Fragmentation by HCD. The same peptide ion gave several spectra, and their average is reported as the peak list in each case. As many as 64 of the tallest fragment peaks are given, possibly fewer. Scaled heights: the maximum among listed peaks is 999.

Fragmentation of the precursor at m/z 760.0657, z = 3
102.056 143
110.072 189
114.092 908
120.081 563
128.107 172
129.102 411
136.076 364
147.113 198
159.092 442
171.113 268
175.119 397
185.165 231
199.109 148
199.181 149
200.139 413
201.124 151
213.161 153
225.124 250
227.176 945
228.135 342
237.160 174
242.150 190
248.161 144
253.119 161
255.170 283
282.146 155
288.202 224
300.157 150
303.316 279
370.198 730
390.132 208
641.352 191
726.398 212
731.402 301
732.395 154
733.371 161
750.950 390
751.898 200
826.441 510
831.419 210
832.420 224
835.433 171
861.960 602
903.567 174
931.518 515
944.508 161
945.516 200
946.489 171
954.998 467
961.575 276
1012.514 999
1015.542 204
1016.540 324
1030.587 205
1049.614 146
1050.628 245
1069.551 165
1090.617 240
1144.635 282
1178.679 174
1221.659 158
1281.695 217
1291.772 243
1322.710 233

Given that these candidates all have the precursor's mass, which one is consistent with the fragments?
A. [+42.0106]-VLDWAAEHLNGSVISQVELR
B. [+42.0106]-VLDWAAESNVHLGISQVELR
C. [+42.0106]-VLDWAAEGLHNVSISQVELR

C; [+42.0106]-VLDWAAEGLHNVSISQVELR. The number of matched b and y ions is 11 for A, 10 for B and 15 for C.

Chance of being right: 99%
Fragment matches:
mz,ion
175.12,y1
288.20,y2
731.40,y6
931.52,y8
1030.59,y9
1144.64,y10
1281.70,y11
641.35,y11 2+
726.40,y13 2+
826.44,y15 2+
861.96,y16 2+
955.00,y17 2+
1012.51,y18 2+
255.17,b2
370.20,b3
946.49,y17-NH3 2+
237.16,b2-H2O
114.09,a1
227.18,a2
171.11,GL internal
200.14,QV-CO internal
201.12,SI internal
228.14,QV internal
282.15,EGL-H2O internal
300.16,EGL internal
102.06,imm. E
110.07,imm. H
159.09,imm. W
732.40,y6 iso1